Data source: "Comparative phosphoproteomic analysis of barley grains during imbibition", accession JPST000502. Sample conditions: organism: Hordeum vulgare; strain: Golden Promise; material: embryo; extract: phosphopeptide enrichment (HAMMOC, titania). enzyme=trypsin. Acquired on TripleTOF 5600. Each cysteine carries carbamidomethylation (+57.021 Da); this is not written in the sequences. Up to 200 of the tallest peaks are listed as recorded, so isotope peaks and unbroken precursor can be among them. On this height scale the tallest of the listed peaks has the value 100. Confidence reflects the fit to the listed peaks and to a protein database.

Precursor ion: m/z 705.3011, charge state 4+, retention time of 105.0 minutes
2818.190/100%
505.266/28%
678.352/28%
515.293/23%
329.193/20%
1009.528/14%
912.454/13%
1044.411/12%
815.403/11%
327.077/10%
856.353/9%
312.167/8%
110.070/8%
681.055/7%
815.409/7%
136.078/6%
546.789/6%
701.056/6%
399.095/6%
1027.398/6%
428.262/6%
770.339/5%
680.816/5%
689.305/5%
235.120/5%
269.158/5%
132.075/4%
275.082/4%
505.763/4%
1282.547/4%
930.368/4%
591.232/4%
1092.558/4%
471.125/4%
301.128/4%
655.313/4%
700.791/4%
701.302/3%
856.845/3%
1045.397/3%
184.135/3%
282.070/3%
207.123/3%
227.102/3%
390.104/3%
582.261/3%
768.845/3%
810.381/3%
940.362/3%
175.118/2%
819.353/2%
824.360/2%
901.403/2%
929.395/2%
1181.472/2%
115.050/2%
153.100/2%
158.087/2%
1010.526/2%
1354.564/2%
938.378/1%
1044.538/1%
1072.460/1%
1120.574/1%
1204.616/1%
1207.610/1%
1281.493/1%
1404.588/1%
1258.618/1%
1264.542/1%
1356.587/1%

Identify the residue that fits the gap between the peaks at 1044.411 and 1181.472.
The residue matching the gap of 137.061 is histidine (H), residue mass 137.059.

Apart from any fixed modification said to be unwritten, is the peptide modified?
Modified: yes (oxidation on M13 and phosphorylation on T15).

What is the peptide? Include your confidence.
NCDQSRPADHTAM[Oxidation]QT[Phospho]PPHYSVPGR - near certain, 98%

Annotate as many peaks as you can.
110.070 is imm H | 136.078 is imm Y | 175.118 is y1 | 207.123 is internal PH-CO | 235.120 is internal PH | 275.082 is b2 | 301.128 is internal HY | 312.167 is y3-NH3 | 329.193 is y3 | 390.104 is b3 | 428.262 is y4 | 505.266 is y9++ | 505.763 is y9++ isotope | 515.293 is y5 | 546.789 is y10-H3PO4++ | 591.232 is b10++ | 678.352 is y6 | 680.816 is prec-H3PO4++++ | 689.305 is prec-CH4SO++++ | 700.791 is prec-H2O++++ | 701.056 is prec-NH3++++ | 701.302 is prec-NH3++++ isotope | 768.845 is y13++ | 810.381 is y21+++ | 815.409 is y7 | 819.353 is y14++ | 856.353 is b15-H3PO4++ | 912.454 is y8 | 929.395 is b8 | 1009.528 is y9 | 1010.526 is y9 isotope | 1027.398 is b9-NH3 | 1044.411 is b9 | 1092.558 is y10-H3PO4 | 1181.472 is b10 | 1282.547 is b11 | 2818.190 is prec

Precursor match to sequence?
Theoretical m/z = 705.3010, thus error = +0.2 ppm.

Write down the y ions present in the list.
y1, y3, y4, y5, y6, y7, y8, y9, y13, y14 and y21.

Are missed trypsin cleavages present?
Count: 0.